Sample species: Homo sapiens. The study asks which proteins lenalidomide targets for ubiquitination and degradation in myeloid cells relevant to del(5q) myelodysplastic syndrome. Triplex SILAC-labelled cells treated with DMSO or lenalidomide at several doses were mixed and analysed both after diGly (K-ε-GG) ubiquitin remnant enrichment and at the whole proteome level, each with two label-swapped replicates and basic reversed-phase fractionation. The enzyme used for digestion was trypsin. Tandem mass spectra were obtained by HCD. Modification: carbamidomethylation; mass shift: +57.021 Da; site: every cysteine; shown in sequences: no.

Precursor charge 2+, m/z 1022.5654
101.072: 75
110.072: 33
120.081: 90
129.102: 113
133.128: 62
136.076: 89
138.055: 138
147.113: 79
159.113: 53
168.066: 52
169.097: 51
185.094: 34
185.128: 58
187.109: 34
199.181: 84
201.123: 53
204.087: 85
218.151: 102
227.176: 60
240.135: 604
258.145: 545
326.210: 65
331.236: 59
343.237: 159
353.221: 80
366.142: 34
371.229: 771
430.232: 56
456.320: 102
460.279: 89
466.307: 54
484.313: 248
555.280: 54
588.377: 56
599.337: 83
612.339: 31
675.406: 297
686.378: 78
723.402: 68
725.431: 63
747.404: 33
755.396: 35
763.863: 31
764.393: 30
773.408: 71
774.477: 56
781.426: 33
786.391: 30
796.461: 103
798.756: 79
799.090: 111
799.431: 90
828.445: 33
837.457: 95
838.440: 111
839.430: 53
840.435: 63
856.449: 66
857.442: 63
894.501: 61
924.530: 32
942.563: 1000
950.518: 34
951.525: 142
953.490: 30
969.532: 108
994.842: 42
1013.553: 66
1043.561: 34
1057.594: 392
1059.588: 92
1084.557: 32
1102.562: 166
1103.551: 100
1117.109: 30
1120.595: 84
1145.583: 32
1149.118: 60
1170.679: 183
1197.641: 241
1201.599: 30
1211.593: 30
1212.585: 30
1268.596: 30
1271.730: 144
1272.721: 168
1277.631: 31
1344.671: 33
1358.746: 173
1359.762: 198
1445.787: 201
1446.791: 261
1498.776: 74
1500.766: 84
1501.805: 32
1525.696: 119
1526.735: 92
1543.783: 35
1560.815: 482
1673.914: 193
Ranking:
1. GSLLIDSSTIDPAVSKELAK: 99%
Intensity explained: 68%; Organism: Homo sapiens; Order not shown by the fragments: G1-L3, P12-A13
Peak assignments:
942.563,y9
371.229,b4
240.135,b3-H2O
258.145,b3
1560.815,y15
1057.594,y10
675.406,y6
1446.791,y14+i
484.313,b5
1445.787,y14
1673.914,y16
1170.679,y11
1358.746,y13
1102.562,b11
343.237,a4
1271.730,y12
129.102,y1-H2O
969.532,b10-H2O
218.151,y2
456.320,a5
837.457,y16²⁺
460.279,y4
199.181,int(LL-CO)
599.337,b6
353.221,b4-H2O
147.113,y1
686.378,b7
773.408,b8
723.402,y14²⁺
1013.553,parent-H2O²⁺
856.449,b9-H2O
857.442,b17²⁺
227.176,int(LL)
331.236,y3
185.128,int(LA)
774.477,y7
588.377,y5
466.307,b5-H2O
159.113,int(VS-CO)
201.123,y2-NH3
169.097,int(PA)
755.396,b8-H2O
1543.783,y15-NH3
187.109,int(VS)
828.445,y16-H2O²⁺
1084.557,b11-H2O
612.339,int(PAVSKE)